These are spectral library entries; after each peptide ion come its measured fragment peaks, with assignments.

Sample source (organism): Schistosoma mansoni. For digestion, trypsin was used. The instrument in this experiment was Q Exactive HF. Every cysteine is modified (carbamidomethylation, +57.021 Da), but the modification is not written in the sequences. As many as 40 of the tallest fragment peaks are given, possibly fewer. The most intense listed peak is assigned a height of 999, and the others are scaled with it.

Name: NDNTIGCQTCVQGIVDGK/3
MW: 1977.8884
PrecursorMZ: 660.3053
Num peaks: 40
147.11 117 y1
159.09 756
175.12 176
186.12 73 y2-H2O
187.09 96
201.12 78
204.13 563 y2
215.14 210 int(TI)
230.08 185 b2
303.37 132
319.16 387 y3
346.12 73 int(GCQ)
394.22 287
394.25 130
418.23 460 y4
427.16 365 b4-H2O
442.28 232
445.17 266 b4
451.23 92
495.26 79
540.24 91 b5-H2O
543.32 228
586.31 450
588.33 716 y6
698.38 113 y7-H2O
699.37 482 y7-NH3
716.39 335 y7
730.36 570
815.46 435 y8
845.38 512
975.49 311 y9
981.49 79
1005.42 624
1076.54 232 y10
1077.57 399
1092.53 76
1576.53 91
1576.87 999
1577.09 168
1577.32 96
Reliability: 99%

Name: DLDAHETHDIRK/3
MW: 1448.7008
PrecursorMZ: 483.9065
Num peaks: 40
105.07 105
110.07 390 imm(H)
129.10 122 y1-H2O
141.10 102
143.12 104
147.11 59 y1
175.12 71
183.11 95
198.20 123
201.12 999 a2
209.10 47 int(AH)
216.10 47
229.12 132 b2
242.19 56
257.03 311
267.11 60 int(HE)
288.20 246
306.12 51
324.13 134 int(DAH)
346.84 55
399.59 125
416.30 494 y3
475.24 60
531.33 82 y4
620.25 77
622.31 87
668.38 55 y5
691.28 47
697.40 62
750.36 50
751.37 221
769.43 197 y6
770.37 46
806.30 139
829.25 69
898.47 253 y7
1045.26 59
1063.77 50
1226.06 61
1407.82 61
Reliability: 99%

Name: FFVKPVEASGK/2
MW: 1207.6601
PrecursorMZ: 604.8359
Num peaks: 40
84.04 86 imm(E-H2O)
84.08 253 imm(K-NH3)
86.10 190
101.07 53
102.06 118 imm(E)
116.07 70
120.08 455 imm(F)
129.10 642 y1-H2O
130.09 122 y1-NH3
136.08 220
143.08 55
143.12 74
147.11 180 y1
161.09 51
169.13 46 int(PV-CO)
171.08 89
175.12 60
197.13 60 int(PV)
198.28 74
201.12 47
204.13 71 y2
228.17 79 int(VK)
265.12 64
267.15 504 a2
295.14 389 b2
319.20 41
326.17 67 int(PVE)
362.20 88 y4
397.21 96 int(PVEA)
484.24 42 int(PVEAS)
491.25 82 y5
669.36 61 y7-H2O
676.35 53
687.37 999 y7
731.43 101
815.46 306 y8
891.46 119
914.53 233 y9
1020.51 47
1038.46 46
Reliability: 99%

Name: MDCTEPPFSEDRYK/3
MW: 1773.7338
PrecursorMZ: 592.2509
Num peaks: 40
129.10 419 y1-H2O
130.09 67 y1-NH3
133.04 126 imm(C(cam))
136.08 468 imm(Y)
147.11 263 y1
157.06 461
173.13 216
174.06 53
175.07 294
198.30 99
201.12 52
203.07 369
217.13 60
226.15 187
244.16 999
247.07 122 b2
261.15 95
272.09 92
290.10 59
357.18 61
399.78 49
399.80 91
399.84 70
466.28 108 y3
521.25 53 y8++
581.30 108 y4
621.32 114
637.19 53 b5
735.37 64
736.39 61
797.37 292 y6
827.46 189
944.45 168 y7
1010.46 61
1041.50 385 y8
1138.55 890 y9
1216.64 66
1229.53 62
1599.19 225
3197.00 410
Reliability: 99%